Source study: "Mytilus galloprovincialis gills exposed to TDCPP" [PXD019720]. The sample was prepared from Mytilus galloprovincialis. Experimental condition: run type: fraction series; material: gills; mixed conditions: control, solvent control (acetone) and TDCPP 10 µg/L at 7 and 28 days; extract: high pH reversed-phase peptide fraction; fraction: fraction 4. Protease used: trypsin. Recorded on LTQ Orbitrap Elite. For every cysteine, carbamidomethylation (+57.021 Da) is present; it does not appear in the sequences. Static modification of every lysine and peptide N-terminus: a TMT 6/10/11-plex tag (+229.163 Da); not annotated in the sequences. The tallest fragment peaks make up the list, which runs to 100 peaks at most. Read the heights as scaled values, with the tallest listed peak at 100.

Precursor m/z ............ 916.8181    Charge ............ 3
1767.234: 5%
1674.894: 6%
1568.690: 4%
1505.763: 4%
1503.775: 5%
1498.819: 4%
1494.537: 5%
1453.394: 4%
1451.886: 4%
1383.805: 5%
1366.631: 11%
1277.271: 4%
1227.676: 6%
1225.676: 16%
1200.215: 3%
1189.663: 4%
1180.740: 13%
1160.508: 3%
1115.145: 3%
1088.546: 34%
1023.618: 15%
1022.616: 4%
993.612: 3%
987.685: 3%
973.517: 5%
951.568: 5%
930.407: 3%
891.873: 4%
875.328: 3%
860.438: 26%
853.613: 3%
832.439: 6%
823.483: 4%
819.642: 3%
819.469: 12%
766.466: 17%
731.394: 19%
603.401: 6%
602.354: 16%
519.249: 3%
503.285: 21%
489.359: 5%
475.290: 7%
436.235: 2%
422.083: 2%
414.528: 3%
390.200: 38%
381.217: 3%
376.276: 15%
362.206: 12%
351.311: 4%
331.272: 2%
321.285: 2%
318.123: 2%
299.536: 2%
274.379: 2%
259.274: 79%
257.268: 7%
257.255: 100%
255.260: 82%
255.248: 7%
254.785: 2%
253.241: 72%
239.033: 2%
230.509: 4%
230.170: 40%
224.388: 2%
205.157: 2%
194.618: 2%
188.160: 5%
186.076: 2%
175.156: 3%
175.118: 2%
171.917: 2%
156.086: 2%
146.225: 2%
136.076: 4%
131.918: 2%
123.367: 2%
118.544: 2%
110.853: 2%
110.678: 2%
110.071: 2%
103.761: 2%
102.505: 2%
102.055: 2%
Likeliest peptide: CIVEELDYDSDGKYNLK
Estimated confidence: near certain
Could also be: -
Modified residues: only the fixed ones; Theoretical neutral mass: 2747.4296 Da; Bonds covered: 13 of 16; Protein: Calcium kinase dependent protein (AM593_00228, A0A3R5UB71); Protein positions: 72-88; Taxon: Mytilus galloprovincialis
Peaks accounted for: y1 at 376.276; y2 at 489.359; y3 at 603.401; y4 at 766.466; y6 at 1180.740; b1 at 390.200; b2 at 503.285; b3 at 602.354; b4 at 731.394; b5 at 860.438; b6 at 973.517; b7 at 1088.546; b9 at 1366.631; b11 at 1568.690; a1 at 362.206; a2 at 475.290; a5 at 832.439; Imm-E at 102.055; Imm-Y at 136.076; intact tag at 230.170